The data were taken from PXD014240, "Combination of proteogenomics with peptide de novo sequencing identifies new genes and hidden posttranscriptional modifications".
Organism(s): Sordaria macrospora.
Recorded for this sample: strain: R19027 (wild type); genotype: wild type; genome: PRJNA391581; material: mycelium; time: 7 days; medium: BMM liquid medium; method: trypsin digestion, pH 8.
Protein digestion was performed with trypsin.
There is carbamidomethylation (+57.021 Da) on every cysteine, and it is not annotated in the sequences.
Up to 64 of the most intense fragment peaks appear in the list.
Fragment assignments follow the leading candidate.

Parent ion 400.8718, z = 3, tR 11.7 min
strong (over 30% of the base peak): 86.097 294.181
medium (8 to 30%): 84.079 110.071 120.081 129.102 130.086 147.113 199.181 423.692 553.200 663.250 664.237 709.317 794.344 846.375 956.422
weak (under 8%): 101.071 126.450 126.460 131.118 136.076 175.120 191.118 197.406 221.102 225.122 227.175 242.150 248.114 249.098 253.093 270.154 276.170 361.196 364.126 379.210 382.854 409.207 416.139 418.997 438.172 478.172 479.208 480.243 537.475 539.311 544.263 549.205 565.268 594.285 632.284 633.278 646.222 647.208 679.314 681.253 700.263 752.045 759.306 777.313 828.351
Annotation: [(147.113, "y1"), (294.181, "y2"), (409.207, "y3"), (480.243, "y4"), (594.285, "y5"), (709.317, "y6"), (846.375, "y7"), (423.692, "y7 2+"), (544.263, "y9 2+"), (227.175, "b2"), (129.102, "y1-H2O"), (130.086, "y1-NH3"), (276.170, "y2-H2O"), (828.351, "y7-H2O"), (956.422, "y8-H2O"), (479.208, "y8-NH3 2+"), (199.181, "a2"), (242.150, "internal-LQ"), (253.093, "internal-HD"), (379.210, "internal-LQH"), (416.139, "internal-DNAD"), (438.172, "internal-HDNA"), (84.079, "K-NH3 immonium"), (86.097, "L/I immonium"), (101.071, "Q immonium"), (110.071, "H immonium"), (120.081, "F immonium")]
First choice: ILQHDNADFK 99%
Chemical formula: C53H81N15O17
Theoretical neutral mass: 1199.5935 Da
Explained intensity: 75%
Cleavages seen: 9 of 9
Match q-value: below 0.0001
Organism: Sordaria macrospora